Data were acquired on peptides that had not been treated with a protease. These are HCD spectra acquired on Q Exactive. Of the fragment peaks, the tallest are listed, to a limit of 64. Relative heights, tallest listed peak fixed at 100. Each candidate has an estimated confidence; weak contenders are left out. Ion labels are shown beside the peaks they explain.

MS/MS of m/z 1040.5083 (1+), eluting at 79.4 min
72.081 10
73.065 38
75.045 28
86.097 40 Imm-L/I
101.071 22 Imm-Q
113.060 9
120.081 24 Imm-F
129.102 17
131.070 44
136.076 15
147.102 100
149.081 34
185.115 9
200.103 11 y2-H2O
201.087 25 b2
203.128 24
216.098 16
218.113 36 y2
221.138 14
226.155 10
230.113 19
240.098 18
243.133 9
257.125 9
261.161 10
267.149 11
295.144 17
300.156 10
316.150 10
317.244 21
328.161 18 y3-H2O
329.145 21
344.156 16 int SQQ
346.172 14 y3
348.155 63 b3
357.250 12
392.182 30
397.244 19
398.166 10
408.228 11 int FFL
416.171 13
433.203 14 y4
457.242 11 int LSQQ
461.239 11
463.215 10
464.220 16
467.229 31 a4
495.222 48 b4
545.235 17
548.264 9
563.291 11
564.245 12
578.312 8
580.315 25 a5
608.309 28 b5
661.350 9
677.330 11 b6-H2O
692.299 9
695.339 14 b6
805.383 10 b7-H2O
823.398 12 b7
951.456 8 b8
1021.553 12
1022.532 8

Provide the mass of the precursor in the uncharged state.
Result 1039.501 Da; calc: (m/z − 1.00728) × 1.

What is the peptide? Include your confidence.
AEFFLSQQA (confident, 99%)

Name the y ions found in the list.
y2, y3 and y4.

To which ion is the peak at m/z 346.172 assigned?
m/z: 346.172 | Ion: y3 | Description: the last 3 residues (QQA), charge 1+

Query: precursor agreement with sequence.
The error is +3.4 ppm relative to the theoretical m/z of 1040.5047.

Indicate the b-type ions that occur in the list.
b2, b3, b4, b5, b6, b7 and b8.